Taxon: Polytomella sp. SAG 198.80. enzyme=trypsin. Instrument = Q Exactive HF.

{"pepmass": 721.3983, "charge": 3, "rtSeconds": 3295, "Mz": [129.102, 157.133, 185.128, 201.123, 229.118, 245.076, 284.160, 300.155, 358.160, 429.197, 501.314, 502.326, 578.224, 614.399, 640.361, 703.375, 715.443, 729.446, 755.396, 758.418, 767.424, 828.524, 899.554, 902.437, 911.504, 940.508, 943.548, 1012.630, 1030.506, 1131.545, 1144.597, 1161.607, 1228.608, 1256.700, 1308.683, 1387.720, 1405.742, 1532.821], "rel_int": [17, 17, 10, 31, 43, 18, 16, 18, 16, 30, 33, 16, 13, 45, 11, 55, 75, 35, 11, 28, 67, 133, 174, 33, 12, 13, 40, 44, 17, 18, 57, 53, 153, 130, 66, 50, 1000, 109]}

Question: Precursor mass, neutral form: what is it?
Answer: (m/z − 1.00728) × 3 = 2161.173 Da.

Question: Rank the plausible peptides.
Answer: VEISTVKPFW[Dioxidation]DLTLNVLR (prob. 0.90)

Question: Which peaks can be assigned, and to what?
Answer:
- 201.123: a2
- 229.118: b2
- 501.314: y4
- 578.224: internal PFW[Dioxidation]D
- 614.399: y5
- 703.375: y11²⁺
- 715.443: y6
- 758.418: y12-H2O²⁺
- 767.424: y12²⁺
- 828.524: y7
- 943.548: y8
- 1144.597: y9-NH3
- 1161.607: y9
- 1308.683: y10
- 1387.720: y11-H2O
- 1405.742: y11